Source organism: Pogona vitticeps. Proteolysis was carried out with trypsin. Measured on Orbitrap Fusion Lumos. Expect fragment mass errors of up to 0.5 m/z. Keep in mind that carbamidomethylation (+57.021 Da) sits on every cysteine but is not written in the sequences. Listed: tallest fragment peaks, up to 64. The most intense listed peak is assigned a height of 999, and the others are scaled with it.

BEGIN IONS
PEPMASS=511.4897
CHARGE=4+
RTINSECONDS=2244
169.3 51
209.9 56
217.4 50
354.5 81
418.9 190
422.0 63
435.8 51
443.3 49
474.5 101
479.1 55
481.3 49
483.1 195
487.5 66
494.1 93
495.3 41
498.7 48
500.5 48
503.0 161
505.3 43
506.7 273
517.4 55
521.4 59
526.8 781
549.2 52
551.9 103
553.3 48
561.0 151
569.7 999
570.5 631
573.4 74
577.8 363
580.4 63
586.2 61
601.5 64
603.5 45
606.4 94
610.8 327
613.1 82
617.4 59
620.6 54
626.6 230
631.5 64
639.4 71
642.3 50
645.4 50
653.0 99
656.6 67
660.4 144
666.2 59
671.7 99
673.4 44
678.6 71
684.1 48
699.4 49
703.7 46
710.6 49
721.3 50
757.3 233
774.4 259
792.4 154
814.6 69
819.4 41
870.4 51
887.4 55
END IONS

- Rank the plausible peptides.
  ESAKDFNISSQESSDSRR
Probability: 0.99

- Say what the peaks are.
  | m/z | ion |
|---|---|
| 354.5 | y6 2+ |
| 418.9 | y7 2+ |
| 483.1 | y8 2+ |
| 569.7 | y10 2+ |
| 626.6 | y11 2+ |
| 757.3 | y13 2+ |
| 814.6 | y14 2+ |
| 792.4 | b7 |
| 819.4 | y7-NH3 |
| 774.4 | b7-H2O |
| 887.4 | b8-H2O |

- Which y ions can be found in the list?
  y6, y7, y8, y10, y11, y13 and y14.